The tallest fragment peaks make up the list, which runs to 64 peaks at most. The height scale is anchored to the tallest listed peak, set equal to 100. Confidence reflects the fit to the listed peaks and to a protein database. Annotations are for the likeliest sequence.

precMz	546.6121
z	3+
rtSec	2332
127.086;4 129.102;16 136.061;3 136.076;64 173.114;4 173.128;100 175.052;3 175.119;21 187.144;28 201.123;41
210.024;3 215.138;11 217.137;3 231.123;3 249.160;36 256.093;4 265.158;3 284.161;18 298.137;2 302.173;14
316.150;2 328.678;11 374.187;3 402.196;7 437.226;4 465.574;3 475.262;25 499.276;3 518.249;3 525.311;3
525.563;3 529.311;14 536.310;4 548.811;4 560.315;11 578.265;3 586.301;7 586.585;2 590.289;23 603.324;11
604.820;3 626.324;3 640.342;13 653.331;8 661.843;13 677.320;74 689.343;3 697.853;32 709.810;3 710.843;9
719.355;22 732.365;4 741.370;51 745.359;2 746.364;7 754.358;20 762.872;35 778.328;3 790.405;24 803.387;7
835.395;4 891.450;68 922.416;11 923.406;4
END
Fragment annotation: y1 = 175.119; y4 = 603.324; y9^2 = 626.324; y10^2 = 661.843; y11^2 = 719.355; y12^2 = 762.872; b2 = 201.123; b3 = 316.150; b12^2 = 732.365; y10-NH3^2 = 653.331; y11-NH3^2 = 710.843; y12-NH3^2 = 754.358; b3-H2O = 298.137; a2 = 173.128; Y immonium = 136.076
Peptide call: LSDAYRITDK[+43.0058]QER (confidence 55%)
Neutral mass: 1636.814 Da

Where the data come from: Peptides were produced with trypsin as the protease. MS instrument: Q Exactive Plus.